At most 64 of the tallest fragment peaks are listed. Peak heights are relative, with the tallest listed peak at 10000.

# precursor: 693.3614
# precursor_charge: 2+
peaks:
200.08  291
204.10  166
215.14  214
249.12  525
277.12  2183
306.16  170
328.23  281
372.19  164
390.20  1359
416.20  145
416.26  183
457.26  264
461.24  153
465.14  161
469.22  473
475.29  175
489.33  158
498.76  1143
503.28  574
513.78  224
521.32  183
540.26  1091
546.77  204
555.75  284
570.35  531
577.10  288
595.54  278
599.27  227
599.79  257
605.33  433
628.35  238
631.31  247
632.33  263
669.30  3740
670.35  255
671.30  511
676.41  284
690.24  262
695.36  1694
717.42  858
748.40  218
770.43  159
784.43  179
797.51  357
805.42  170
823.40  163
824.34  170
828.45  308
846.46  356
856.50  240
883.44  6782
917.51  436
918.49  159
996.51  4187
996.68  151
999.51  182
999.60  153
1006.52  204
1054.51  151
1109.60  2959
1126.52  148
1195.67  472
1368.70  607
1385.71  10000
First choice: FEIIK(hib)EAYMR
Match confidence: high
Modifications: hydroxyisobutyrylation on K5
Calculated mass: 1384.7061 Da
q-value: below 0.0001
From protein: Insulin-degrading enzyme (Ide, Q9JHR7)
Organism: Mus musculus
Neutral mass: 1384.708 Da
Order taken from the database: F1-E2, M9-R10
Annotation: a2 (249.12); b2 (277.12); y2 (306.16); internal IK(hib) (328.23); b3-H2O (372.19); b3 (390.20); y3 (469.22); a4 (475.29); y7 2+ (498.76); b4 (503.28); y4 (540.26); internal EIIK(hib) (570.35); y5 (669.30); b5 (717.42); b6-H2O (828.45); b6 (846.46); y6 (883.44); b7 (917.51); y7 (996.51); y8 (1109.60); parent (1385.71)

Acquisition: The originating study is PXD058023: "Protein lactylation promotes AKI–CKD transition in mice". Species: Mus musculus. Experimental condition: material: kidney. The proteins had been digested by trypsin. Spectra were acquired on timsTOF Pro. Fragment m/z values are singly charged equivalents where a charge could be assigned, and as recorded otherwise.